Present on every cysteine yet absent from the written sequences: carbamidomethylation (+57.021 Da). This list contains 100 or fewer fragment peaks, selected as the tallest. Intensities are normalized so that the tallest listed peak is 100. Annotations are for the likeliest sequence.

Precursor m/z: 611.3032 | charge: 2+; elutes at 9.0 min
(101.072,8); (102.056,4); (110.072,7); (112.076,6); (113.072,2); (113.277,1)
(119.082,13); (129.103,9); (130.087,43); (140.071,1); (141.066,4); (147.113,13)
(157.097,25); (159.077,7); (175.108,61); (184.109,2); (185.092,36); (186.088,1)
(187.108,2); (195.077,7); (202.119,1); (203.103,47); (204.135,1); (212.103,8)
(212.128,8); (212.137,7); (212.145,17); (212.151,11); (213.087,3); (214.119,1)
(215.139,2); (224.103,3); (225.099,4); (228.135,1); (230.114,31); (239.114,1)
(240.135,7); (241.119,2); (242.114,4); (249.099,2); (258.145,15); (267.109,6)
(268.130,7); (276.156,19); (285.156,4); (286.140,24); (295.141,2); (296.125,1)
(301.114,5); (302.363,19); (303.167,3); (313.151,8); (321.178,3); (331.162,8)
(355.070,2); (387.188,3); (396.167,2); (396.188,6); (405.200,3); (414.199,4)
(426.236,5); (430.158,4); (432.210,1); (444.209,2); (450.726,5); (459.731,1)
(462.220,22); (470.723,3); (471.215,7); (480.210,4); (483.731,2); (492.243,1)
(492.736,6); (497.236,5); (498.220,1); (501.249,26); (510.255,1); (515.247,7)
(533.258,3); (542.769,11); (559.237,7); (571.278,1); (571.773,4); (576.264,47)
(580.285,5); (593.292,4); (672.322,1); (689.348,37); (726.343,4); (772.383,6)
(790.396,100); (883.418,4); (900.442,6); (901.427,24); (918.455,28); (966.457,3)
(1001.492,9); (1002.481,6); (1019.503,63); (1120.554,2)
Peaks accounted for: 147.11 [y1+ +K]; 276.16 [y2+ +E]; 405.20 [y3+ +E]; 462.22 [y4+ +G]; 576.26 [y5+ +N]; 689.35 [y6+ +I]; 790.40 [y7+ +T]; 918.46 [y8+ +Q]; 459.73 [y8++]; 1019.50 [y9+ +T]; 510.26 [y9++]; 1120.55 [y10+ +T]; 203.10 [b2+ +TT]; 432.21 [b4+ +TQ]; 533.26 [b5+ +T]; 129.10 [y1-H2O+]; 130.09 [y1-NH3+]; 258.15 [y2-H2O+]; 387.19 [y3-H2O+]; 444.21 [y4-H2O+]; 559.24 [y5-NH3+]; 672.32 [y6-NH3+]; 772.38 [y7-H2O+]; 900.44 [y8-H2O+]; 901.43 [y8-NH3+]; 450.73 [y8-H2O++]; 1001.49 [y9-H2O+]; 1002.48 [y9-NH3+]; 501.25 [y9-H2O++]; 185.09 [b2-H2O+]; 286.14 [b3-H2O+]; 414.20 [b4-H2O+]; 515.25 [b5-H2O+]; 175.11 [a2+]; 202.12 [TQ-CO internal]; 212.10 [TQ-H2O internal]; 215.14 [TI internal]; 228.14 [IN internal]; 230.11 [TQ internal]; 285.16 [ING internal]; 301.11 [NGE internal]; 313.15 [TTQ-H2O internal]; 331.16 [TTQ internal]; 430.16 [NGEE internal]; 101.07 [Imm-Q]; 102.06 [Imm-E]
Match: TTTQTINGEEK
ID confidence: 99%
Chemical formula: C49H84N14O22; Error: +2.8 ppm; Intensity explained: 74%; Bond coverage: 10 of 10; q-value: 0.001; Protein's organism: Legionella pneumophila

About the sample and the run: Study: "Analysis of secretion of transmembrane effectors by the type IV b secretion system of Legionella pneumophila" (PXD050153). The sample material stems from Legionella pneumophila. The sample was digested using trypsin. Acquisition: HCD on Q Exactive.